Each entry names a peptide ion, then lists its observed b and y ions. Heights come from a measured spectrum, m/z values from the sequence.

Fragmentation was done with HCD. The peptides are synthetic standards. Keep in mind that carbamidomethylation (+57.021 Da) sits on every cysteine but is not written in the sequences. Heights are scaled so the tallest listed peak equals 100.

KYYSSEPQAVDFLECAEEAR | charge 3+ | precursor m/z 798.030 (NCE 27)
175.119	12	y1
246.156	18	y2
292.166	2	b2
368.158	7	y6^2+
375.199	17	y3
432.679	3	y7^2+
455.229	7	b3
489.221	6	y8^2+
492.227	16	b8^2+
504.241	23	y4
527.746	33	b9^2+
542.261	3	b4
562.756	5	y9^2+
575.278	31	y5
577.280	9	b10^2+
629.293	4	b5
634.793	17	b11^2+
708.328	10	b12^2+
735.309	68	y6
758.336	52	b6
764.870	2	b13^2+
817.878	10	y14^2+
829.391	2	b14^2+
855.388	5	b7
864.352	100	y7
977.436	43	y8
983.447	20	b8
1054.484	28	b9
1124.504	18	y9
1153.552	11	b10
1239.531	34	y10
1268.579	17	b11
1338.599	5	y11
1415.648	3	b12

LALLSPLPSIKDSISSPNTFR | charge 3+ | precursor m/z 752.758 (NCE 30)
175.119	6	y1
185.128	73	b2
298.213	73	b3
317.669	5	y5^2+
322.187	1	y2
361.185	1	y6^2+
423.235	2	y3
498.329	7	b5
537.278	1	y4
626.320	5	y11^2+
634.331	17	y5
682.862	3	y12^2+
721.363	12	y6
726.378	2	y13^2+
774.904	100	y14^2+
808.395	31	y7
831.446	12	y15^2+
879.973	75	y16^2+
921.479	7	y8
923.489	92	y17^2+
980.031	32	y18^2+
1008.511	11	y9
1036.573	18	y19^2+
1072.092	6	y20^2+
1123.538	15	y10
1251.633	12	y11
1364.717	2	y12
1451.749	3	y13
1548.802	12	y14

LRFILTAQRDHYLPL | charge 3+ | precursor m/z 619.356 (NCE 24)
132.102	1	y1
229.155	100	y2
270.192	1	b2
342.239	4	y3
372.742	1	b6^2+
505.302	1	y4
521.277	1	y8^2+
550.340	1	b9^2+
607.854	3	b10^2+
643.429	1	b5
676.383	7	b11^2+
757.915	11	b12^2+
793.938	1	y13^2+
814.457	97	b13^2+
871.989	1	y14^2+
1214.700	1	b10

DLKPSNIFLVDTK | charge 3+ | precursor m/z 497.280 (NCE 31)
147.113	11	y1
229.118	8	b2
248.160	84	y2
288.174	2	y5^2+
357.213	5	b3
361.708	5	y6^2+
363.187	42	y3
384.716	1	b7^2+
462.256	61	y4
541.298	7	b5
567.314	2	y10^2+
575.340	97	y5
631.361	6	y11^2+
655.341	100	b6
672.364	1	b12^2+
722.408	92	y6
768.425	48	b7
835.492	4	y7
915.493	8	b8
1028.578	1	b9
1036.567	1	y9

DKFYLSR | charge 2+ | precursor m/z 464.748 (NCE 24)
175.119	3	y1
244.129	30	b2
262.151	6	y2
269.653	1	y4^2+
343.187	1	y5^2+
375.235	15	y3
391.198	18	b3
407.235	38	y6^2+
538.298	59	y4
554.261	3	b4
667.345	2	b5
685.367	100	y5
754.377	1	b6
813.462	1	y6

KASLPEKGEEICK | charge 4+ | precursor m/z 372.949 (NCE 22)
147.113	6	y1
200.139	21	b2
210.617	1	y3^2+
287.171	32	b3
307.143	15	y2
363.846	90	y9^3+
400.255	23	b4
420.228	7	y3
432.218	7	y7^2+
454.231	1	y12^3+
470.759	6	b9^2+
496.740	13	y8^2+
535.280	6	b10^2+
545.266	100	y9^2+
549.270	3	y4
735.334	8	y6
863.429	6	y7
992.472	2	y8

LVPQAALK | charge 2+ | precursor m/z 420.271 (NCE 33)
147.113	31	y1
213.160	13	b2
260.197	10	y2
314.195	88	y6^2+
331.234	8	y3
402.271	21	y4
530.330	12	y5
627.382	100	y6

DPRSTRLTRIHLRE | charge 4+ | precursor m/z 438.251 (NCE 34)
148.060	100	y1
276.156	9	b7^3+
277.656	25	y4^2+
304.162	16	y2
308.851	8	y7^3+
334.198	12	y5^2+
412.248	9	y6^2+
417.246	64	y3
432.262	8	y10^3+
461.272	89	y11^3+
462.772	48	y7^2+
519.314	90	y8^2+
554.305	33	y4
667.376	13	b11^2+
667.389	13	y5